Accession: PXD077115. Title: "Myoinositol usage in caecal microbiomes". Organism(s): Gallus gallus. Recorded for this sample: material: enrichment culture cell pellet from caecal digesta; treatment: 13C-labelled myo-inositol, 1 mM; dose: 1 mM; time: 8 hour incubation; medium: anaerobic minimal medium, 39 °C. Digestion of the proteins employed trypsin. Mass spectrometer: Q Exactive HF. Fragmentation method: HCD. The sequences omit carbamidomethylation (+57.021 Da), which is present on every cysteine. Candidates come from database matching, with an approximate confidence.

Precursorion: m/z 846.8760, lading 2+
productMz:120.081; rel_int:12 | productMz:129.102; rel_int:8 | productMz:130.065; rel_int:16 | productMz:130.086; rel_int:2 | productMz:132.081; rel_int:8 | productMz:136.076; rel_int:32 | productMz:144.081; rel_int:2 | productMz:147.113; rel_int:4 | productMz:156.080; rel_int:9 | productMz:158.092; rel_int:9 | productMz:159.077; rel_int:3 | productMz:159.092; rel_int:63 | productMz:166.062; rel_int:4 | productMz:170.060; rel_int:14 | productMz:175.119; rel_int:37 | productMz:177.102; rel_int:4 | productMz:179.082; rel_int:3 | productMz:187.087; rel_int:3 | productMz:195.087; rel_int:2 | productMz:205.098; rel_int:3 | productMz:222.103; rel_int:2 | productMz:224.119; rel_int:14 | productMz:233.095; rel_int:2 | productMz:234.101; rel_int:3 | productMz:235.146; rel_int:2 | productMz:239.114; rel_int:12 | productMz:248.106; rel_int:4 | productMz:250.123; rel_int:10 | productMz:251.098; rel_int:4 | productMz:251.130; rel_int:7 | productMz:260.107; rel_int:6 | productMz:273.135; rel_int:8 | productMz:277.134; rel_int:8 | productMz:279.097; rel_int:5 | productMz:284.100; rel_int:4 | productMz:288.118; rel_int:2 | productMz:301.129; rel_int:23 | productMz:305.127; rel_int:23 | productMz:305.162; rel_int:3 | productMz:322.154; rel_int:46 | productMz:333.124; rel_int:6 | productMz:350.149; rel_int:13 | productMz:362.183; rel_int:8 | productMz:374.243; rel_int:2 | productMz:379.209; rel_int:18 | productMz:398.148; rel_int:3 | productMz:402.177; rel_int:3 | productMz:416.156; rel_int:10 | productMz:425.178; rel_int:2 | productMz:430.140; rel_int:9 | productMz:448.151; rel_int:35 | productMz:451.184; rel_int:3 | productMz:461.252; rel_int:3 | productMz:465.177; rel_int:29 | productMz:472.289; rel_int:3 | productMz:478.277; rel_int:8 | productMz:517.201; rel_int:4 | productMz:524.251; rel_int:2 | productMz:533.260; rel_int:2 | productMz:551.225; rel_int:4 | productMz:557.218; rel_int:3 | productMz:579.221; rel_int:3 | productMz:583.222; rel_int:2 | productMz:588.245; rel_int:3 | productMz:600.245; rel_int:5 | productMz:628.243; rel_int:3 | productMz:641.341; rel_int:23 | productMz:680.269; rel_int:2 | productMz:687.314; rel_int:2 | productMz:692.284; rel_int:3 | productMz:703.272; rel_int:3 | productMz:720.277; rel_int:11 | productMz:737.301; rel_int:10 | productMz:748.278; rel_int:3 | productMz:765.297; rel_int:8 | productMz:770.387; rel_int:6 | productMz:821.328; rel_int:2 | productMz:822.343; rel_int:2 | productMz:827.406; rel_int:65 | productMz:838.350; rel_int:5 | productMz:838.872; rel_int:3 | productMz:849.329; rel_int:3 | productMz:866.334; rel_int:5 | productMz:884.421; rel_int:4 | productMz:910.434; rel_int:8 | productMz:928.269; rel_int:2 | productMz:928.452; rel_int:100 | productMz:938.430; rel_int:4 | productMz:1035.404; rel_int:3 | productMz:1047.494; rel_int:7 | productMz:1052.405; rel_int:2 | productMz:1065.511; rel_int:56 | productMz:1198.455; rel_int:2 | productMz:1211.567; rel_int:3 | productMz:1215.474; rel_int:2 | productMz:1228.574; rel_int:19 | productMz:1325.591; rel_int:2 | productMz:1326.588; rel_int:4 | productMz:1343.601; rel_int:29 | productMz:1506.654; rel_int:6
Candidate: WYDYHTGEYVGFR, 0.99
Mods: none | Calculated monoisotopic mass: 1691.7369 Da | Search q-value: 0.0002 | Protein: Maltase-glucoamylase (MGAM, A0A8V0XE23) | Position in protein: 1641-1653 | Organism: Gallus gallus | Observed mass: 1691.737 Da | Residues the ladder does not order: G11-F12
Labelled peaks:
immonium F 120.081
immonium Y 136.076
y(1)-NH3 158.092
int TG 159.077
immonium W 159.092
y(1) 175.119
int GF-CO 177.102
int GF 205.098
int HT 239.114
int YH-CO 273.135
int YD 279.097
int TGE 288.118
int YH 301.129
y(2)-NH3 305.162
a(2) 322.154
b(2) 350.149
y(3)-NH3 362.183
y(3) 379.209
int YHT 402.177
int DYH 416.156
int HTGE 425.178
int TGEY 451.184
y(4)-NH3 461.252
b(3) 465.177
y(4) 478.277
int DYHT 517.201
y(9)-H2O++ 524.251
y(9)++ 533.260
int YDYH 579.221
a(4) 600.245
b(4) 628.243
y(5) 641.341
a(5) 737.301
b(5) 765.297
y(6) 770.387
y(7) 827.406
y(8)-H2O 910.434
y(8) 928.452
y(9)-H2O 1047.494
b(8) 1052.405
y(9) 1065.511
b(9) 1215.474
y(10) 1228.574
y(11)-H2O 1325.591
y(11) 1343.601
y(12) 1506.654